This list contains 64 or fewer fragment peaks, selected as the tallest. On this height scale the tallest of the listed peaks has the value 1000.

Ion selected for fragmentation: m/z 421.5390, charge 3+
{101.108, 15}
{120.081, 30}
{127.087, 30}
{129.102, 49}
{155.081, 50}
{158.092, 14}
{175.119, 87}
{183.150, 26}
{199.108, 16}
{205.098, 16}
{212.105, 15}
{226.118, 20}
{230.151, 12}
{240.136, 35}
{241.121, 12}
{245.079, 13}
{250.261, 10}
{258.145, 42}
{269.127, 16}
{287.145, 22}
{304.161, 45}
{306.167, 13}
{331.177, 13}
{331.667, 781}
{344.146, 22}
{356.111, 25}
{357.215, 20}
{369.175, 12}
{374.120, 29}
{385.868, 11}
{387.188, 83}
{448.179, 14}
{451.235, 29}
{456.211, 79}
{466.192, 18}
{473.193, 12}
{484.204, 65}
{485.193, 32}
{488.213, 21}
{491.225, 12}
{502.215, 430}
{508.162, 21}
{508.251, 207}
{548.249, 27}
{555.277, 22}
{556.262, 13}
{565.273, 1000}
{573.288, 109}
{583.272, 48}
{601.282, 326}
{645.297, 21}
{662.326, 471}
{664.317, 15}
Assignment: KEEDVPGGFER
Estimated confidence: 0.99
Modifications: none
Molecular formula: C54H83N15O20
Theoretical neutral mass: 1261.5939 Da
Share of listed intensity explained: 91%
Bonds covered: 9 of 10
Neutral mass: 1261.595 Da
Labelled peaks:
a1 101.108
immonium F 120.081
internal PG-CO 127.087
internal PG 155.081
y1-NH3 158.092
y1 175.119
internal GF 205.098
internal PGG 212.105
y3(2+) 226.118
a2 230.151
b2-H2O 240.136
b2-NH3 241.121
internal ED 245.079
b2 258.145
y2 304.161
y6(2+) 331.667
internal EDV 344.146
internal EED-H2O 356.111
b3-H2O 369.175
internal EED 374.120
b3 387.188
y3 451.235
b4-H2O 484.204
b4-NH3 485.193
internal PGGFE 488.213
y4-NH3 491.225
b4 502.215
y4 508.251
y5-NH3 548.249
y5 565.273
a5 573.288
b5-H2O 583.272
b5 601.282
y6-NH3 645.297
y6 662.326

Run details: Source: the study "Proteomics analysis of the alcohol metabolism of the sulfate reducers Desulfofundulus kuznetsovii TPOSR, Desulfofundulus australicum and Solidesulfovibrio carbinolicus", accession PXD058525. Sample details: organism: Desulfofundulus kuznetsovii; strain: TPOSR; material: cells; genotype: wild type; treatment: electron donor: butanol; dose: 5 mM; medium: sulfate basal medium with cobalt and vitamin B12; time: mid-exponential phase; setting: 55 °C. Digest: trypsin. The measurements used Orbitrap Exploris 480 as the mass spectrometer and HCD for fragmentation.